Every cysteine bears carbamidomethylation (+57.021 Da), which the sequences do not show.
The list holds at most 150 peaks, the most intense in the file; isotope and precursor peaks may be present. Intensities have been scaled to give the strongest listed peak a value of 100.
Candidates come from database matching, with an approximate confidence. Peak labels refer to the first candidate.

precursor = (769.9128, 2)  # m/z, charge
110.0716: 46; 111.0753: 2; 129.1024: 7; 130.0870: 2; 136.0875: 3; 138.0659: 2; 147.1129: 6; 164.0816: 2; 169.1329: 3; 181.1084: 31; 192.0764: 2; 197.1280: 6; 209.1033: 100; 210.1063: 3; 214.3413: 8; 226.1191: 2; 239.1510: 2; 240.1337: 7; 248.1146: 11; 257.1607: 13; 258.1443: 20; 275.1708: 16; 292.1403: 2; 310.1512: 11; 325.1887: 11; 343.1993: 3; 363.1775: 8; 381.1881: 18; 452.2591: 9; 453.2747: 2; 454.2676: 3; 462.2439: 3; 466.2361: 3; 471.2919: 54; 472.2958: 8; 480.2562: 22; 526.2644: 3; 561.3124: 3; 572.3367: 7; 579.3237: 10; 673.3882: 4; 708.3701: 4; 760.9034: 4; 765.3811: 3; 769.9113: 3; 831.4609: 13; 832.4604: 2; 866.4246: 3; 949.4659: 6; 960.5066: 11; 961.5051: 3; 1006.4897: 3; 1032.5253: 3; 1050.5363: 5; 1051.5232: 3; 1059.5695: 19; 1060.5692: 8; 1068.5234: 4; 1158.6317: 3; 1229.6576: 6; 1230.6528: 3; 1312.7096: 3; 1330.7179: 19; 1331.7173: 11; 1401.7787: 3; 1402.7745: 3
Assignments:
| m/z | ion |
|---|---|
| 147.1129 | y1 |
| 275.1708 | y2 |
| 471.2919 | y4 |
| 572.3367 | y5 |
| 673.3882 | y6 |
| 831.4609 | y8 |
| 960.5066 | y9 |
| 1059.5695 | y10 |
| 1158.6317 | y11 |
| 1229.6576 | y12 |
| 1330.7179 | y13 |
| 209.1033 | b2 |
| 310.1512 | b3 |
| 381.1881 | b4 |
| 480.2562 | b5 |
| 579.3237 | b6 |
| 708.3701 | b7 |
| 765.3811 | b8 |
| 866.4246 | b9 |
| 1068.5234 | b11 |
| 129.1024 | y1-H2O |
| 130.0870 | y1-NH3 |
| 257.1607 | y2-H2O |
| 258.1443 | y2-NH3 |
| 454.2676 | y4-NH3 |
| 1312.7096 | y13-H2O |
| 292.1403 | b3-H2O |
| 363.1775 | b4-H2O |
| 462.2439 | b5-H2O |
| 561.3124 | b6-H2O |
| 949.4659 | b10-H2O |
| 181.1084 | a2 |
| 452.2591 | a5 |
| 760.9034 | precursor-H2O++ |
| 769.9113 | precursor++ |
| 169.1329 | internal PV-CO |
| 197.1280 | internal PV |
| 325.1887 | internal PVQ |
| 343.1993 | internal ATAV |
| 110.0716 | imm(H) |
| 111.0753 | imm(H) isotope |
| 210.1063 | b2 isotope |
| 472.2958 | y4 isotope |
| 832.4604 | y8 isotope |
| 961.5051 | y9 isotope |
| 1060.5692 | y10 isotope |
| 1230.6528 | y12 isotope |
| 1331.7173 | y13 isotope |
Sequence: HATAVVEGTTTPVQK
Match probability: 99%
Precursor mass error: +0.7 ppm
Intensity explained: 89%
Measured neutral mass: 1537.811 Da
Residues the ladder does not order: H1-A2, P12-V13

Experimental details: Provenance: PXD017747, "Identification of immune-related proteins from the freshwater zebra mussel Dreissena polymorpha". Organism of origin: Dreissena polymorpha. Proteolysis: trypsin. MS instrument: Q Exactive HF.